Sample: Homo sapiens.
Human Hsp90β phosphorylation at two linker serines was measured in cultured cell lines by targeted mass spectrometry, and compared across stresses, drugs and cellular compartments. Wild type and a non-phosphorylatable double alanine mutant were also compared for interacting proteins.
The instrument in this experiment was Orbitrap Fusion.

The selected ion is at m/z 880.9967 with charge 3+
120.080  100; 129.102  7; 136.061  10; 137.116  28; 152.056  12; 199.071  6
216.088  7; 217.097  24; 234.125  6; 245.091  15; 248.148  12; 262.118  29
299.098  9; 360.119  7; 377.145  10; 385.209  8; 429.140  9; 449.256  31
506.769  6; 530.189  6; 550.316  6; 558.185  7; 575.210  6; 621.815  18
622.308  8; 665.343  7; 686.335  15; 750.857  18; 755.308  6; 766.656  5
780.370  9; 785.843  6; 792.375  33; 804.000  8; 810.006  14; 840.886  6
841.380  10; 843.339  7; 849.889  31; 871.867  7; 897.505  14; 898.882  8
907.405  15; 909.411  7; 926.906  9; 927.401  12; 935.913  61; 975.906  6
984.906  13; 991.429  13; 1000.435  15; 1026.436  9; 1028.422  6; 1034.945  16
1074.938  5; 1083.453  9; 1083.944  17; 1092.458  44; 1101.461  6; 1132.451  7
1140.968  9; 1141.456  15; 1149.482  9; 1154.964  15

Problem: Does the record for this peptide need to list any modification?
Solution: Yes. Modification list: phosphorylation on S4 and phosphorylation on T9.

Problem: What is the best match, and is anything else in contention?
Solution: FNDS[Phospho]EGDDT[Phospho]EETEDYRQFRK
Estimated confidence: very high, 99%

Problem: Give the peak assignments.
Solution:
- Imm-F, 120.080
- y1-H2O, 129.102
- a2, 234.125
- b2-NH3, 245.091
- b2, 262.118
- b3-NH3, 360.119
- b3, 377.145
- y6++, 449.256
- y7++, 506.769
- b5-H3PO4, 575.210
- y9++, 621.815
- y9++ M+1, 622.308
- y10++, 686.335
- y11++, 750.857
- y12-H3PO4++, 792.375
- y13-H3PO4++, 849.889
- y6, 897.505
- y13++, 898.882
- y14-H3PO4++, 907.405
- y15-H3PO4++, 935.913
- y15-H2O++, 975.906
- y15++, 984.906
- y16-H3PO4++, 1000.435
- y18-H3PO4++, 1141.456